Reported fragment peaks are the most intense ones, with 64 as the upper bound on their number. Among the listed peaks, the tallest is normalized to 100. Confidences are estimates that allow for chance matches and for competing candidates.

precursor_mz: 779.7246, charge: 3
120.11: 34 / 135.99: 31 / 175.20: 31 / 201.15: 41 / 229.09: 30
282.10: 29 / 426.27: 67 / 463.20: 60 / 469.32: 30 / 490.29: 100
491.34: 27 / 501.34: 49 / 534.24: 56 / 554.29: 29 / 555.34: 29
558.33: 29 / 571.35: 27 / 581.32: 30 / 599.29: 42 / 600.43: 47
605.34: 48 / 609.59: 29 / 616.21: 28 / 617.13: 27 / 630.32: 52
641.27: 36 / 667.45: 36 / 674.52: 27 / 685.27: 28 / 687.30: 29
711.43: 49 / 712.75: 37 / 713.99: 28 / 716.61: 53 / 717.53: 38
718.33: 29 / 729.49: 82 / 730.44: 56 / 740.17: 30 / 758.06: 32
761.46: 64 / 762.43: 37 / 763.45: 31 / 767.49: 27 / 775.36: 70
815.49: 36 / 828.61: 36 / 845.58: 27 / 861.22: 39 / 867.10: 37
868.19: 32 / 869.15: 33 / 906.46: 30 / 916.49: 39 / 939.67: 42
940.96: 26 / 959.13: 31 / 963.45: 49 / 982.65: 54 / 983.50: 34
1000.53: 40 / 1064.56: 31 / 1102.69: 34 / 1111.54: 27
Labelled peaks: y(1) = 175.20, y(4) = 490.29, y(5) = 605.34, y(6) = 718.33, y(7) = 775.36, y(8) = 906.46, y(9) = 963.45, y(10) = 1064.56, b(6) = 599.29, b(14)++ = 716.61, b(17)++ = 867.10, a(6) = 571.35, imm(F) = 120.11, y(4) isotope = 491.34
Matches:
1. NSLGNLFSVEVLTGMGIDPAM[Oxidation]R (90%)
Precursor mass error: +0.6 ppm
Intensity explained: 24%
Bonds covered: 9 of 21
Observed mass: 2336.152 Da
Order taken from the database: N1-L6, F7-L12, P19-M21

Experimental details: Digestion enzyme: trypsin. The measurements used Orbitrap Fusion as the mass spectrometer and HCD for fragmentation. Fragment m/z values are accurate only to about 0.5.